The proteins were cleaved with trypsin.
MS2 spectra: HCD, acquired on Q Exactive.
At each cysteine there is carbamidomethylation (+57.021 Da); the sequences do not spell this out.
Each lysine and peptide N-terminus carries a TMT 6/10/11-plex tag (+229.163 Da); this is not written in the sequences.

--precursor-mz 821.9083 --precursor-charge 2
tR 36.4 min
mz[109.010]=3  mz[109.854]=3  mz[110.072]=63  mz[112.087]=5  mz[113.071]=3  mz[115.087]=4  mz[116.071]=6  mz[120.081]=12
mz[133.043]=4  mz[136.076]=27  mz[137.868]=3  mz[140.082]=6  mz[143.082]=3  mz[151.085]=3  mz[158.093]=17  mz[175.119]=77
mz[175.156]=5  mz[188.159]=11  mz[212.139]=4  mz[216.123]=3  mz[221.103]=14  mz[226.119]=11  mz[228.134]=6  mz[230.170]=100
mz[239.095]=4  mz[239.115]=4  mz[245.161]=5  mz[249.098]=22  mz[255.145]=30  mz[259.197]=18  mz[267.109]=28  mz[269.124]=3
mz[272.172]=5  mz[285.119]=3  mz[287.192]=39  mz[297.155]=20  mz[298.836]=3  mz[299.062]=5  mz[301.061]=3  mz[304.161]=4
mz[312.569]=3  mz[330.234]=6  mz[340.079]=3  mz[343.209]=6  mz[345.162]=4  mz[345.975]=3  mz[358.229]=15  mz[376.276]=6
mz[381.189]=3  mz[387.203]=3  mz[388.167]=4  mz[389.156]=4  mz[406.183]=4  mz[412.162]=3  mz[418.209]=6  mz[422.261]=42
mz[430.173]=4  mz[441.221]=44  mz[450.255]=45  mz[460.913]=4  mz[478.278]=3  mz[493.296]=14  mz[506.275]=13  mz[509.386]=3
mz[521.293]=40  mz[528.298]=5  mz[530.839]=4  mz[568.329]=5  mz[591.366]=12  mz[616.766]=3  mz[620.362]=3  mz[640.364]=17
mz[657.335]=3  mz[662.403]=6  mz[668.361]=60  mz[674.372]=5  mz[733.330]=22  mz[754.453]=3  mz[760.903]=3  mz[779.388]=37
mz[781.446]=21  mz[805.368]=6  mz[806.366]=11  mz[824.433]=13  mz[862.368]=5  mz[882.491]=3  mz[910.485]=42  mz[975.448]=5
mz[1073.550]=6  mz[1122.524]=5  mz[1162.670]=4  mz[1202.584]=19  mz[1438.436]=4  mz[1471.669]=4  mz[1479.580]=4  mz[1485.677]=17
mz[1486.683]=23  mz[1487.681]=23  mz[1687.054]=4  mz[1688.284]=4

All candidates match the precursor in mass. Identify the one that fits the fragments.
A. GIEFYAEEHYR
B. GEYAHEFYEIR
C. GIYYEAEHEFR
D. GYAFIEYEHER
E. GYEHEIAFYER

D. The counts of b and y ions that match are 4 for A, 2 for B, 2 for C, 15 for D and 4 for E.

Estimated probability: 0.99
Assigned peaks: 110.072 (Imm-H), 112.087 (Imm-R-17), 120.081 (Imm-F), 136.076 (Imm-Y), 158.093 (y1-17), 175.119 (y1), 230.170 (whole tag), 239.115 (int. EH-28), 249.098 (int. EH-18), 259.197 (a1), 267.109 (int. EH), 287.192 (b1), 304.161 (y2), 412.162 (int. YEH-18), 422.261 (a2), 430.173 (int. YEH), 441.221 (y3), 450.255 (b2), 493.296 (a3), 521.293 (b3), 640.364 (a4), 668.361 (b4), 733.330 (y5), 781.446 (b5), 862.368 (y6), 882.491 (a6), 910.485 (b6), 975.448 (y7), 1073.550 (b7), 1122.524 (y8), 1202.584 (b8)